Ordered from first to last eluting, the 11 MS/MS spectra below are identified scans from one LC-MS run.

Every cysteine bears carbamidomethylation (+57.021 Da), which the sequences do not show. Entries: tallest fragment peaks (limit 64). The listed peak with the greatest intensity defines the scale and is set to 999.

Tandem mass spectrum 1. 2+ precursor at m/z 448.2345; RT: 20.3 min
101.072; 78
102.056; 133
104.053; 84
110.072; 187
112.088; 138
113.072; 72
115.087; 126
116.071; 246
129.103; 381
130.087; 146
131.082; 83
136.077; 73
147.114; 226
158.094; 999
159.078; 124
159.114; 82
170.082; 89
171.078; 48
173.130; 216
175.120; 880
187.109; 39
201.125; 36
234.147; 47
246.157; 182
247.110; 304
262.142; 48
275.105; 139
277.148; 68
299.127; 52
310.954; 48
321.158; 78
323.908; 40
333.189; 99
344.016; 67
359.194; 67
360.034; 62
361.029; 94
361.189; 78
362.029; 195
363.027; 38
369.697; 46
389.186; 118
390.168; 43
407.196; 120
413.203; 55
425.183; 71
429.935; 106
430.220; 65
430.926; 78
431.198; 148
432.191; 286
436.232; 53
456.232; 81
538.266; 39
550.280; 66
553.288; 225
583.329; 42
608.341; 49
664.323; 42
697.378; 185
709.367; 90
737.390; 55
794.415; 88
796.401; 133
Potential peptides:
  TGEDFAKK | highly likely, 90%
Intensity explained: 15%; Bond coverage: 4 of 7; Protein: Malate dehydrogenase (A0A8R2AS55); Taxon: Bombyx mori
Matched peaks:
101.072; 78 unknown
102.056; 133 immonium E
104.053; 84 unknown
110.072; 187 unknown
112.088; 138 unknown
113.072; 72 unknown
115.087; 126 unknown
116.071; 246 unknown
129.103; 381 y1-H2O
130.087; 146 y1-NH3
131.082; 83 a2
136.077; 73 unknown
147.114; 226 y1
158.094; 999 unknown
159.078; 124 b2
159.114; 82 unknown
170.082; 89 unknown
171.078; 48 unknown
173.130; 216 unknown
175.120; 880 unknown
187.109; 39 unknown
201.125; 36 unknown
234.147; 47 unknown
246.157; 182 unknown
247.110; 304 unknown
262.142; 48 unknown
275.105; 139 unknown
277.148; 68 unknown
299.127; 52 unknown
310.954; 48 unknown
321.158; 78 unknown
323.908; 40 unknown
333.189; 99 unknown
344.016; 67 unknown
359.194; 67 unknown
360.034; 62 unknown
361.029; 94 unknown
361.189; 78 unknown
362.029; 195 unknown
363.027; 38 unknown
369.697; 46 unknown
389.186; 118 unknown
390.168; 43 unknown
407.196; 120 unknown
413.203; 55 unknown
425.183; 71 unknown
429.935; 106 unknown
430.220; 65 unknown
430.926; 78 unknown
431.198; 148 unknown
432.191; 286 unknown
436.232; 53 unknown
456.232; 81 unknown
538.266; 39 unknown
550.280; 66 unknown
553.288; 225 unknown
583.329; 42 unknown
608.341; 49 y5
664.323; 42 unknown
697.378; 185 unknown
709.367; 90 unknown
737.390; 55 y6
794.415; 88 y7
796.401; 133 unknown

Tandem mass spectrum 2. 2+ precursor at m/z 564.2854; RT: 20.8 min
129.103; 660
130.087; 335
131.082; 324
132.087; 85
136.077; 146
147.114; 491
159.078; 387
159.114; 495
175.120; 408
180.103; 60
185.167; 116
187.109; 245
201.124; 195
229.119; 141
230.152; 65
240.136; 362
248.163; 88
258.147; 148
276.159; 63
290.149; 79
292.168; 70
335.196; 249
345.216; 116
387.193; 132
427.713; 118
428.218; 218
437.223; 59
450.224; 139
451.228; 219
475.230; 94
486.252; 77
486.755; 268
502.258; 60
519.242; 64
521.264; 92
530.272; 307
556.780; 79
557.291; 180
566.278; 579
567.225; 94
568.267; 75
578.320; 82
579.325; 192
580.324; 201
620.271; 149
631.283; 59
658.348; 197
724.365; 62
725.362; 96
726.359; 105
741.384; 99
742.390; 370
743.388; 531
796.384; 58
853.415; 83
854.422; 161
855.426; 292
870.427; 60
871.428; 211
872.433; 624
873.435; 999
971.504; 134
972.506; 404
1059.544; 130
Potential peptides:
  ASVEYKDSTK | almost certain, 99%
Intensity explained: 29%; Bond coverage: 8 of 9; Protein: Vitellogenin (A0A8R2M827); Taxon: Bombyx mori
Matched peaks:
129.103; 660 y1-H2O
130.087; 335 y1-NH3
131.082; 324 a2
132.087; 85 a2+i
136.077; 146 immonium Y
147.114; 491 y1
159.078; 387 b2
159.114; 495 unknown
175.120; 408 unknown
180.103; 60 unknown
185.167; 116 unknown
187.109; 245 unknown
201.124; 195 unknown
229.119; 141 unknown
230.152; 65 a3
240.136; 362 b3-H2O
248.163; 88 y2
258.147; 148 b3
276.159; 63 unknown
290.149; 79 unknown
292.168; 70 unknown
335.196; 249 y3
345.216; 116 unknown
387.193; 132 b4
427.713; 118 unknown
428.218; 218 unknown
437.223; 59 unknown
450.224; 139 y4
451.228; 219 unknown
475.230; 94 unknown
486.252; 77 unknown
486.755; 268 unknown
502.258; 60 unknown
519.242; 64 unknown
521.264; 92 unknown
530.272; 307 unknown
556.780; 79 unknown
557.291; 180 unknown
566.278; 579 unknown
567.225; 94 unknown
568.267; 75 unknown
578.320; 82 y5
579.325; 192 unknown
580.324; 201 unknown
620.271; 149 unknown
631.283; 59 unknown
658.348; 197 unknown
724.365; 62 unknown
725.362; 96 unknown
726.359; 105 unknown
741.384; 99 y6
742.390; 370 unknown
743.388; 531 unknown
796.384; 58 unknown
853.415; 83 unknown
854.422; 161 unknown
855.426; 292 unknown
870.427; 60 y7
871.428; 211 unknown
872.433; 624 unknown
873.435; 999 unknown
971.504; 134 unknown
972.506; 404 unknown
1059.544; 130 unknown

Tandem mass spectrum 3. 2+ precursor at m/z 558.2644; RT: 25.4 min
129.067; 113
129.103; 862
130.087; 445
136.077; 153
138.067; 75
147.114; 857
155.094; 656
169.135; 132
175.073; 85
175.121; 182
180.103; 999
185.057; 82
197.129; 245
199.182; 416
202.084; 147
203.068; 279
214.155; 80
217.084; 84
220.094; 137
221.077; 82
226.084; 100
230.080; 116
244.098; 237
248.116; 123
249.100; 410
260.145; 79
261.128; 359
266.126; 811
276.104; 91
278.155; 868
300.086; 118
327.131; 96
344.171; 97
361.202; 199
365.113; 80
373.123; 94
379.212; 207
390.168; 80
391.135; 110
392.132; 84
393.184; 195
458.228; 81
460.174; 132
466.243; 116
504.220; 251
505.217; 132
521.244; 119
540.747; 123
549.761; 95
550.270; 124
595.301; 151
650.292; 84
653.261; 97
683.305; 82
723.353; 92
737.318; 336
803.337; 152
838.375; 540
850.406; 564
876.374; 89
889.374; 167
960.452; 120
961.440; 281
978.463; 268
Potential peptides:
  HQLSEQDMK | almost certain, 99%
Intensity explained: 57%; Bond coverage: 8 of 8; Protein: Vacuolar protein sorting-associated protein 4 (VPS4, D0FH76); Taxon: Bombyx mori
Matched peaks:
129.067; 113 unknown
129.103; 862 y1-H2O
130.087; 445 y1-NH3
136.077; 153 unknown
138.067; 75 unknown
147.114; 857 y1
155.094; 656 unknown
169.135; 132 unknown
175.073; 85 unknown
175.121; 182 unknown
180.103; 999 unknown
185.057; 82 unknown
197.129; 245 unknown
199.182; 416 unknown
202.084; 147 unknown
203.068; 279 unknown
214.155; 80 unknown
217.084; 84 internal SE
220.094; 137 unknown
221.077; 82 unknown
226.084; 100 unknown
230.080; 116 unknown
244.098; 237 unknown
248.116; 123 b2-H2O
249.100; 410 b2-NH3
260.145; 79 y2-H2O
261.128; 359 y4^2
266.126; 811 b2
276.104; 91 unknown
278.155; 868 y2
300.086; 118 unknown
327.131; 96 unknown
344.171; 97 unknown
361.202; 199 b3-H2O
365.113; 80 unknown
373.123; 94 unknown
379.212; 207 b3
390.168; 80 unknown
391.135; 110 unknown
392.132; 84 unknown
393.184; 195 y3
458.228; 81 internal QLSE
460.174; 132 internal SEQD
466.243; 116 b4
504.220; 251 y4-NH3
505.217; 132 unknown
521.244; 119 y4
540.747; 123 unknown
549.761; 95 unknown
550.270; 124 unknown
595.301; 151 unknown
650.292; 84 y5
653.261; 97 unknown
683.305; 82 unknown
723.353; 92 b6
737.318; 336 y6
803.337; 152 unknown
838.375; 540 b7
850.406; 564 y7
876.374; 89 unknown
889.374; 167 unknown
960.452; 120 y8-H2O
961.440; 281 y8-NH3
978.463; 268 y8

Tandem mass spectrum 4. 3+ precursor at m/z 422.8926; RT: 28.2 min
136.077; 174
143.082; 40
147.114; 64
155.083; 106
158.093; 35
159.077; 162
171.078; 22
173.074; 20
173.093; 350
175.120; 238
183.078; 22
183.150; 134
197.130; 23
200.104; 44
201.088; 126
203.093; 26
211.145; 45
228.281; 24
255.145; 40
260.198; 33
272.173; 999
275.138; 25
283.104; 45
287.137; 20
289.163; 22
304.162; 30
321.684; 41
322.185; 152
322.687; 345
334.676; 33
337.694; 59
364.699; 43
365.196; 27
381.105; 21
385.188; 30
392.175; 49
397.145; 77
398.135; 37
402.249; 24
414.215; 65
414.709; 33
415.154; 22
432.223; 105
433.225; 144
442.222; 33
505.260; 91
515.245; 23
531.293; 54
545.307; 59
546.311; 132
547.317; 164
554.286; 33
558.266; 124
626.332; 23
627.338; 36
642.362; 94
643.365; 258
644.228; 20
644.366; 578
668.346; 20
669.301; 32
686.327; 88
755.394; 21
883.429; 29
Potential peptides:
  AAQLGSAHEVQR | highly likely, 90%
Intensity explained: 11%; Bond coverage: 6 of 11
Matched peaks:
136.077; 174 unknown
143.082; 40 b2
147.114; 64 unknown
155.083; 106 unknown
158.093; 35 y1-NH3
159.077; 162 unknown
171.078; 22 unknown
173.074; 20 unknown
173.093; 350 unknown
175.120; 238 y1
183.078; 22 unknown
183.150; 134 unknown
197.130; 23 unknown
200.104; 44 unknown
201.088; 126 unknown
203.093; 26 unknown
211.145; 45 unknown
228.281; 24 unknown
255.145; 40 unknown
260.198; 33 unknown
272.173; 999 unknown
275.138; 25 unknown
283.104; 45 unknown
287.137; 20 unknown
289.163; 22 unknown
304.162; 30 unknown
321.684; 41 unknown
322.185; 152 unknown
322.687; 345 unknown
334.676; 33 y5^2
337.694; 59 unknown
364.699; 43 unknown
365.196; 27 unknown
381.105; 21 unknown
385.188; 30 unknown
392.175; 49 unknown
397.145; 77 unknown
398.135; 37 unknown
402.249; 24 y3
414.215; 65 unknown
414.709; 33 unknown
415.154; 22 unknown
432.223; 105 unknown
433.225; 144 y8-H2O^2
442.222; 33 y8^2
505.260; 91 unknown
515.245; 23 unknown
531.293; 54 y4
545.307; 59 unknown
546.311; 132 unknown
547.317; 164 unknown
554.286; 33 y10-NH3^2
558.266; 124 unknown
626.332; 23 unknown
627.338; 36 unknown
642.362; 94 unknown
643.365; 258 unknown
644.228; 20 unknown
644.366; 578 unknown
668.346; 20 y5
669.301; 32 unknown
686.327; 88 unknown
755.394; 21 unknown
883.429; 29 y8

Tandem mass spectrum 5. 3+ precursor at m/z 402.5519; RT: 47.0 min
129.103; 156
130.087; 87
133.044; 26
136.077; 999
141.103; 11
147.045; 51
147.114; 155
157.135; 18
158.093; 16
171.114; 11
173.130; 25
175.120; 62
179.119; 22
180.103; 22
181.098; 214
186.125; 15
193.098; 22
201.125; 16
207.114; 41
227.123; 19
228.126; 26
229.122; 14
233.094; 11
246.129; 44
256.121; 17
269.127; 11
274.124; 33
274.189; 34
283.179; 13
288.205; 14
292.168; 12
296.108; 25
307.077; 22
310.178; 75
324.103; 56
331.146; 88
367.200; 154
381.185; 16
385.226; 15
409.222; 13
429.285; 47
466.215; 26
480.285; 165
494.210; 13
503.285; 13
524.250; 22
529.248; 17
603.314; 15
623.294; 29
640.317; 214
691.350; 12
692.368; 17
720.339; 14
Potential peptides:
  IM[Oxidation]GPNFTPGKK | highly likely, 90%
Intensity explained: 14%; Bond coverage: 3 of 10
Matched peaks:
129.103; 156 y1-H2O
130.087; 87 y1-NH3
133.044; 26 unknown
136.077; 999 unknown
141.103; 11 unknown
147.045; 51 unknown
147.114; 155 y1
157.135; 18 unknown
158.093; 16 unknown
171.114; 11 unknown
173.130; 25 unknown
175.120; 62 unknown
179.119; 22 unknown
180.103; 22 unknown
181.098; 214 unknown
186.125; 15 unknown
193.098; 22 unknown
201.125; 16 unknown
207.114; 41 unknown
227.123; 19 unknown
228.126; 26 unknown
229.122; 14 unknown
233.094; 11 unknown
246.129; 44 unknown
256.121; 17 unknown
269.127; 11 unknown
274.124; 33 unknown
274.189; 34 unknown
283.179; 13 unknown
288.205; 14 unknown
292.168; 12 unknown
296.108; 25 unknown
307.077; 22 unknown
310.178; 75 unknown
324.103; 56 unknown
331.146; 88 unknown
367.200; 154 unknown
381.185; 16 unknown
385.226; 15 unknown
409.222; 13 unknown
429.285; 47 y4
466.215; 26 unknown
480.285; 165 unknown
494.210; 13 unknown
503.285; 13 unknown
524.250; 22 unknown
529.248; 17 b5
603.314; 15 unknown
623.294; 29 unknown
640.317; 214 unknown
691.350; 12 unknown
692.368; 17 unknown
720.339; 14 unknown

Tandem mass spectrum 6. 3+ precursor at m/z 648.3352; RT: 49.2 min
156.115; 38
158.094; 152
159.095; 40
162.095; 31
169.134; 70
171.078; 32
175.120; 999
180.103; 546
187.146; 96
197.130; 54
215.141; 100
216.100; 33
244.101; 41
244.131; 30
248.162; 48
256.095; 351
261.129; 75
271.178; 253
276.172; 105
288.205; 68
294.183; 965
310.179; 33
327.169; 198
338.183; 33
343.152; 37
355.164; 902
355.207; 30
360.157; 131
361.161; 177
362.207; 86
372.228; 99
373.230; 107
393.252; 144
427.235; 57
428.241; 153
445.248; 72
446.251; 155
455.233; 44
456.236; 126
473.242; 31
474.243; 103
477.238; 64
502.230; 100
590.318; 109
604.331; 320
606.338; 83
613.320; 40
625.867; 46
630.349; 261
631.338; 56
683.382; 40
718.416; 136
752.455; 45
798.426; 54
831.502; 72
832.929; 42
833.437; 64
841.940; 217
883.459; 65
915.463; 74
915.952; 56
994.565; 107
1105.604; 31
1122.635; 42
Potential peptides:
  IM[Oxidation]STEDKQYLKLDNTK | highly likely, 90%
Intensity explained: 16%; Bond coverage: 13 of 15
Matched peaks:
156.115; 38 unknown
158.094; 152 unknown
159.095; 40 unknown
162.095; 31 unknown
169.134; 70 unknown
171.078; 32 unknown
175.120; 999 unknown
180.103; 546 unknown
187.146; 96 unknown
197.130; 54 b2-CH4SO
215.141; 100 unknown
216.100; 33 unknown
244.101; 41 unknown
244.131; 30 unknown
248.162; 48 y2
256.095; 351 unknown
261.129; 75 b2
271.178; 253 unknown
276.172; 105 unknown
288.205; 68 unknown
294.183; 965 unknown
310.179; 33 unknown
327.169; 198 unknown
338.183; 33 unknown
343.152; 37 unknown
355.164; 902 unknown
355.207; 30 unknown
360.157; 131 unknown
361.161; 177 unknown
362.207; 86 y3
372.228; 99 unknown
373.230; 107 unknown
393.252; 144 unknown
427.235; 57 unknown
428.241; 153 unknown
445.248; 72 unknown
446.251; 155 unknown
455.233; 44 unknown
456.236; 126 unknown
473.242; 31 unknown
474.243; 103 unknown
477.238; 64 y4
502.230; 100 unknown
590.318; 109 y5
604.331; 320 unknown
606.338; 83 unknown
613.320; 40 unknown
625.867; 46 y10^2
630.349; 261 unknown
631.338; 56 unknown
683.382; 40 y11^2
718.416; 136 y6
752.455; 45 unknown
798.426; 54 y13^2
831.502; 72 y7
832.929; 42 y14-H2O^2
833.437; 64 y14-NH3^2
841.940; 217 y14^2
883.459; 65 y15-CH4SO^2
915.463; 74 y15^2
915.952; 56 unknown
994.565; 107 y8
1105.604; 31 y9-NH3
1122.635; 42 y9

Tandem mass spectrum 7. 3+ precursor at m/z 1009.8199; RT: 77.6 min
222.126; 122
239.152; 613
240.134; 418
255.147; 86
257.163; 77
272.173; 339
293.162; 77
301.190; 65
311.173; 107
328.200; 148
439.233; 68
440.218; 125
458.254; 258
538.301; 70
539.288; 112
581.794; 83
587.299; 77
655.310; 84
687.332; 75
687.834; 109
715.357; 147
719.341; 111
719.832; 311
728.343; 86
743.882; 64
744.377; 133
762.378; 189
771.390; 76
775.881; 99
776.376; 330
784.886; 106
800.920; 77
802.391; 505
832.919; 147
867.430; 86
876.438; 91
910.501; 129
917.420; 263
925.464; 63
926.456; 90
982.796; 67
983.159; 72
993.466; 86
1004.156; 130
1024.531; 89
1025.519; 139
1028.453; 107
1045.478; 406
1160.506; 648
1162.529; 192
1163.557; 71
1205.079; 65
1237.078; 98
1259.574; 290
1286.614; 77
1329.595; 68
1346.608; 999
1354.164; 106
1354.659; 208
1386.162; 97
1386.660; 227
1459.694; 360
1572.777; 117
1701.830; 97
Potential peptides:
  QKAEVYSHVHM[Oxidation]ELISVDQDSGAEWPR | almost certain, 99%
Intensity explained: 78%; Bond coverage: 16 of 25
Matched peaks:
222.126; 122 unknown
239.152; 613 b2-H2O
240.134; 418 b2-NH3
255.147; 86 y2-NH3
257.163; 77 b2
272.173; 339 y2
293.162; 77 unknown
301.190; 65 unknown
311.173; 107 b3-NH3
328.200; 148 b3
439.233; 68 b4-H2O
440.218; 125 b4-NH3
458.254; 258 y3
538.301; 70 b5-H2O
539.288; 112 b5-NH3
581.794; 83 b10-NH3^2
587.299; 77 y4
655.310; 84 b11-NH3^2
687.332; 75 unknown
687.834; 109 unknown
715.357; 147 y6
719.341; 111 b12-H2O^2
719.832; 311 b12-NH3^2
728.343; 86 b12^2
743.882; 64 unknown
744.377; 133 unknown
762.378; 189 unknown
771.390; 76 unknown
775.881; 99 b13-H2O^2
776.376; 330 b13-NH3^2
784.886; 106 b13^2
800.920; 77 unknown
802.391; 505 y7
832.919; 147 b14-NH3^2
867.430; 86 unknown
876.438; 91 b15-NH3^2
910.501; 129 unknown
917.420; 263 y8
925.464; 63 b8-H2O
926.456; 90 unknown
982.796; 67 unknown
983.159; 72 unknown
993.466; 86 y17^2
1004.156; 130 unknown
1024.531; 89 b9-H2O
1025.519; 139 b9-NH3
1028.453; 107 y9-NH3
1045.478; 406 y9
1160.506; 648 y10
1162.529; 192 unknown
1163.557; 71 unknown
1205.079; 65 unknown
1237.078; 98 unknown
1259.574; 290 y11
1286.614; 77 unknown
1329.595; 68 unknown
1346.608; 999 y12
1354.164; 106 unknown
1354.659; 208 unknown
1386.162; 97 y24^2
1386.660; 227 y24^2+i
1459.694; 360 y13
1572.777; 117 y14
1701.830; 97 y15

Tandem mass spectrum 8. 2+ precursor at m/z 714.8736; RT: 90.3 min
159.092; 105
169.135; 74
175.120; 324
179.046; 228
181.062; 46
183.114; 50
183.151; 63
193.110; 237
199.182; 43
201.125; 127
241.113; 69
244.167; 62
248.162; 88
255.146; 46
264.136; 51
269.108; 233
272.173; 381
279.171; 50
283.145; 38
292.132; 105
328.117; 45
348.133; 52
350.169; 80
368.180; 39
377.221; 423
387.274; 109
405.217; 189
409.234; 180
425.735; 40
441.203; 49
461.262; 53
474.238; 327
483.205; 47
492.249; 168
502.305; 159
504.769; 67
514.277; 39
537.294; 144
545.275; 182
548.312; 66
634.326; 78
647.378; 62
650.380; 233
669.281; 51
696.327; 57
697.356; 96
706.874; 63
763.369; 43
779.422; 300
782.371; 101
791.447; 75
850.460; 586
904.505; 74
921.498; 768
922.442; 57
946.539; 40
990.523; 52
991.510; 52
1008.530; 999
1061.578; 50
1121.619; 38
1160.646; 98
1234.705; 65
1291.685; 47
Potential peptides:
  HMVDWIVSNVTK | highly likely, 90%
Intensity explained: 13%; Bond coverage: 8 of 11; Protein: ATP synthase subunit b (Q2F5T4); Taxon: Bombyx mori
Matched peaks:
159.092; 105 immonium W
169.135; 74 unknown
175.120; 324 unknown
179.046; 228 unknown
181.062; 46 unknown
183.114; 50 unknown
183.151; 63 unknown
193.110; 237 unknown
199.182; 43 unknown
201.125; 127 unknown
241.113; 69 a2
244.167; 62 unknown
248.162; 88 y2
255.146; 46 unknown
264.136; 51 unknown
269.108; 233 b2
272.173; 381 unknown
279.171; 50 unknown
283.145; 38 unknown
292.132; 105 unknown
328.117; 45 unknown
348.133; 52 unknown
350.169; 80 b3-H2O
368.180; 39 b3
377.221; 423 unknown
387.274; 109 unknown
405.217; 189 unknown
409.234; 180 unknown
425.735; 40 unknown
441.203; 49 unknown
461.262; 53 unknown
474.238; 327 unknown
483.205; 47 b4
492.249; 168 unknown
502.305; 159 unknown
504.769; 67 unknown
514.277; 39 unknown
537.294; 144 unknown
545.275; 182 unknown
548.312; 66 y5
634.326; 78 unknown
647.378; 62 y6
650.380; 233 unknown
669.281; 51 b5
696.327; 57 unknown
697.356; 96 unknown
706.874; 63 unknown
763.369; 43 unknown
779.422; 300 unknown
782.371; 101 b6
791.447; 75 unknown
850.460; 586 unknown
904.505; 74 unknown
921.498; 768 unknown
922.442; 57 unknown
946.539; 40 y8
990.523; 52 unknown
991.510; 52 unknown
1008.530; 999 unknown
1061.578; 50 y9
1121.619; 38 unknown
1160.646; 98 y10
1234.705; 65 unknown
1291.685; 47 y11

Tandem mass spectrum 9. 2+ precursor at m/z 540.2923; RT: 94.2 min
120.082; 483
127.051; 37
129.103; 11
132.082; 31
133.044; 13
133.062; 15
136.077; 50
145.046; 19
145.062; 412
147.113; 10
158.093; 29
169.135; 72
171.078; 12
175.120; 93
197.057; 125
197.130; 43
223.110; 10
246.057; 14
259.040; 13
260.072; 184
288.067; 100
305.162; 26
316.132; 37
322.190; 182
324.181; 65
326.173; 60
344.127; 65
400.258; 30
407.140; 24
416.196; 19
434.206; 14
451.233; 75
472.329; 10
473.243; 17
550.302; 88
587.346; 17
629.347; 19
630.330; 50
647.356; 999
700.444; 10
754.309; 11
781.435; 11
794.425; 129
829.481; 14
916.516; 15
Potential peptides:
  YSELDALLR | highly likely, 90%
Intensity explained: 7%; Bond coverage: 6 of 8
Matched peaks:
120.082; 483 unknown
127.051; 37 unknown
129.103; 11 unknown
132.082; 31 unknown
133.044; 13 unknown
133.062; 15 unknown
136.077; 50 immonium Y
145.046; 19 unknown
145.062; 412 unknown
147.113; 10 unknown
158.093; 29 y1-NH3
169.135; 72 unknown
171.078; 12 unknown
175.120; 93 y1
197.057; 125 unknown
197.130; 43 unknown
223.110; 10 a2
246.057; 14 unknown
259.040; 13 unknown
260.072; 184 unknown
288.067; 100 unknown
305.162; 26 unknown
316.132; 37 unknown
322.190; 182 unknown
324.181; 65 unknown
326.173; 60 unknown
344.127; 65 unknown
400.258; 30 unknown
407.140; 24 unknown
416.196; 19 unknown
434.206; 14 unknown
451.233; 75 unknown
472.329; 10 y4
473.243; 17 unknown
550.302; 88 unknown
587.346; 17 y5
629.347; 19 unknown
630.330; 50 unknown
647.356; 999 unknown
700.444; 10 y6
754.309; 11 unknown
781.435; 11 unknown
794.425; 129 unknown
829.481; 14 y7
916.516; 15 y8

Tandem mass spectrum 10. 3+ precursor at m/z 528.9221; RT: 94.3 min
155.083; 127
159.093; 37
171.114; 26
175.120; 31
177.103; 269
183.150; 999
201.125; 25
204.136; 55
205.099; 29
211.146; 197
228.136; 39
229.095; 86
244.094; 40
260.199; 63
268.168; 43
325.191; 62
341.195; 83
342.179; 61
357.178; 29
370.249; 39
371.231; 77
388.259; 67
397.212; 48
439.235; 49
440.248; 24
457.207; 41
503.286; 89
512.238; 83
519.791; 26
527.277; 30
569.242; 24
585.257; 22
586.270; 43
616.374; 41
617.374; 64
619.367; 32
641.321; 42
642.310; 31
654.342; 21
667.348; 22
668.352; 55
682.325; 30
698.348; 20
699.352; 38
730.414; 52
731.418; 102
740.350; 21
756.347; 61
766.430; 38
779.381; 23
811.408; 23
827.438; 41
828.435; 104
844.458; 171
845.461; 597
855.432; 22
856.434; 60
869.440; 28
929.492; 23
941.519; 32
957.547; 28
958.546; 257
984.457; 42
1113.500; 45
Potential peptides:
  GFPGIEDLDNWHGK | almost certain, 99%
Intensity explained: 16%; Bond coverage: 10 of 13; Protein: transketolase (692848, Q2F645); Taxon: Bombyx mori
Matched peaks:
155.083; 127 unknown
159.093; 37 immonium W
171.114; 26 unknown
175.120; 31 unknown
177.103; 269 a2
183.150; 999 unknown
201.125; 25 unknown
204.136; 55 y2
205.099; 29 b2
211.146; 197 unknown
228.136; 39 unknown
229.095; 86 unknown
244.094; 40 unknown
260.199; 63 unknown
268.168; 43 unknown
325.191; 62 unknown
341.195; 83 y3
342.179; 61 unknown
357.178; 29 unknown
370.249; 39 unknown
371.231; 77 unknown
388.259; 67 unknown
397.212; 48 unknown
439.235; 49 unknown
440.248; 24 unknown
457.207; 41 unknown
503.286; 89 unknown
512.238; 83 unknown
519.791; 26 unknown
527.277; 30 y4
569.242; 24 unknown
585.257; 22 unknown
586.270; 43 unknown
616.374; 41 unknown
617.374; 64 unknown
619.367; 32 unknown
641.321; 42 y5
642.310; 31 y11^2
654.342; 21 unknown
667.348; 22 unknown
668.352; 55 unknown
682.325; 30 y12-NH3^2
698.348; 20 unknown
699.352; 38 unknown
730.414; 52 unknown
731.418; 102 unknown
740.350; 21 unknown
756.347; 61 y6
766.430; 38 unknown
779.381; 23 unknown
811.408; 23 b8-H2O
827.438; 41 unknown
828.435; 104 unknown
844.458; 171 unknown
845.461; 597 unknown
855.432; 22 unknown
856.434; 60 unknown
869.440; 28 y7
929.492; 23 unknown
941.519; 32 unknown
957.547; 28 unknown
958.546; 257 unknown
984.457; 42 y8
1113.500; 45 y9

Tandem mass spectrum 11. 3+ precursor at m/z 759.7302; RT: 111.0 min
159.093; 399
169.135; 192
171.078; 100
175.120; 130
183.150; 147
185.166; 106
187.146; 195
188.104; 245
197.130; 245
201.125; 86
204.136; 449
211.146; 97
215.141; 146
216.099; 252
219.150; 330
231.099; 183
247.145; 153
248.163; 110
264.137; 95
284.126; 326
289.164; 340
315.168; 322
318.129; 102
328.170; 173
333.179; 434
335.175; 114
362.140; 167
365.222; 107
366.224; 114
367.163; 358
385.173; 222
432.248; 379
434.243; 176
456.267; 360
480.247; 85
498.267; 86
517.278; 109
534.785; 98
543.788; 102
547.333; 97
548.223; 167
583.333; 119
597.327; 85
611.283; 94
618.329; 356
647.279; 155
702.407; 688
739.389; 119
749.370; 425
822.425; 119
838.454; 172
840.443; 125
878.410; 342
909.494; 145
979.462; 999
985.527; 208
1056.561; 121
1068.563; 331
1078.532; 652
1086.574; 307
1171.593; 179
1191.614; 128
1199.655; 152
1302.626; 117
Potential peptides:
  FVKPVMPGETLVTEMWVEGK | almost certain, 99%
Intensity explained: 70%; Bond coverage: 12 of 19; Protein: Peroxisomal multifunctional enzyme type 2 (101745499, A0A8R2AN00); Taxon: Bombyx mori
Matched peaks:
159.093; 399 immonium W
169.135; 192 internal PV-CO
171.078; 100 unknown
175.120; 130 unknown
183.150; 147 unknown
185.166; 106 unknown
187.146; 195 internal TL-CO
188.104; 245 unknown
197.130; 245 internal PV
201.125; 86 internal VT
204.136; 449 y2
211.146; 97 unknown
215.141; 146 internal TL
216.099; 252 unknown
219.150; 330 a2
231.099; 183 internal ET
247.145; 153 b2
248.163; 110 unknown
264.137; 95 unknown
284.126; 326 internal PGE
289.164; 340 unknown
315.168; 322 y3-H2O
318.129; 102 internal MW
328.170; 173 internal PVM
333.179; 434 y3
335.175; 114 unknown
362.140; 167 internal TEM
365.222; 107 unknown
366.224; 114 unknown
367.163; 358 unknown
385.173; 222 internal PGET
432.248; 379 y4
434.243; 176 unknown
456.267; 360 internal KPVM
480.247; 85 unknown
498.267; 86 unknown
517.278; 109 unknown
534.785; 98 b10-H2O^2
543.788; 102 b10^2
547.333; 97 unknown
548.223; 167 internal TEMW
583.333; 119 unknown
597.327; 85 internal PGETLV
611.283; 94 unknown
618.329; 356 y5
647.279; 155 unknown
702.407; 688 b6
739.389; 119 unknown
749.370; 425 y6
822.425; 119 unknown
838.454; 172 unknown
840.443; 125 unknown
878.410; 342 y7
909.494; 145 unknown
979.462; 999 y8
985.527; 208 b9
1056.561; 121 y19-H2O^2
1068.563; 331 b10-H2O
1078.532; 652 y9
1086.574; 307 b10
1171.593; 179 unknown
1191.614; 128 y10
1199.655; 152 b11
1302.626; 117 unknown
Looks chimeric with: NTMDFAYQLWTK [z=2] - b2 at 216.099 | y2 at 248.163 | y3 at 434.243 | y6 at 838.454 | y7 at 909.494 | y9 at 1171.593 | y10 at 1302.626

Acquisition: Material from Bombyx mori was analysed. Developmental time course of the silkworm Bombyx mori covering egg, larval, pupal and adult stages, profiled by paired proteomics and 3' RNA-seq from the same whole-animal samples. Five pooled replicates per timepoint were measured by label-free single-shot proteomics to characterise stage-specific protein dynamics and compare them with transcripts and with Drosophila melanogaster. Sample details: material: whole animal; time: egg, freshly laid (white); stage: egg. Proteins were subjected to digestion with trypsin. Recorded with HCD fragmentation (instrument: Orbitrap Exploris 480).